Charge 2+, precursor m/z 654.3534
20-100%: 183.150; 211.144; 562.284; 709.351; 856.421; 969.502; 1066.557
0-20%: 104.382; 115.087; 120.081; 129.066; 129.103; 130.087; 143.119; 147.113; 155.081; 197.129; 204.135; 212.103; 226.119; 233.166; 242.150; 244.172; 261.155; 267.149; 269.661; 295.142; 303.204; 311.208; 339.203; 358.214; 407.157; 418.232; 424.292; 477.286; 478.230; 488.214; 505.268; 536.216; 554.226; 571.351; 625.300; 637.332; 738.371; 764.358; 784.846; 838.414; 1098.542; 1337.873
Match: AGLPIFFGSDVGK (0.99)
Mods: none; Mass error: +0.1 ppm; Bonds covered: 11 of 12; Residues whose order the peaks leave open: A1-G2
What each peak is:
| m/z | ion |
|---|---|
| 120.081 | immonium F |
| 129.066 | b2 |
| 129.103 | y1-H2O |
| 130.087 | y1-NH3 |
| 147.113 | y1 |
| 183.150 | internal LP-CO |
| 204.135 | y2 |
| 211.144 | internal LP |
| 242.150 | b3 |
| 303.204 | y3 |
| 311.208 | a4 |
| 339.203 | b4 |
| 358.214 | internal PIF |
| 407.157 | internal FGSD |
| 418.232 | y4 |
| 505.268 | y5 |
| 562.284 | y6 |
| 709.351 | y7 |
| 838.414 | y8-H2O |
| 856.421 | y8 |
| 969.502 | y9 |
| 1066.557 | y10 |

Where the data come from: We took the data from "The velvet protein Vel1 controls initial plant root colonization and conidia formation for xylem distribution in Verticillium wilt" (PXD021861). The specimen is from Verticillium dahliae JR2. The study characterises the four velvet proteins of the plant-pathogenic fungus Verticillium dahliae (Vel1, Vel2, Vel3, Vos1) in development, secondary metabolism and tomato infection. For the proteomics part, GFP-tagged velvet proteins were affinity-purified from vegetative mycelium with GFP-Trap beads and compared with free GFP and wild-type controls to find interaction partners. Experimental condition: strain: JR2; material: mycelium; medium: potato dextrose medium; time: 72 h growth; extract: GFP-Trap affinity pull-down. The sample was digested using trypsin. Recorded on Q Exactive HF. Multiply charged fragments may be listed at their singly charged m/z, since the data were charge-deconvoluted.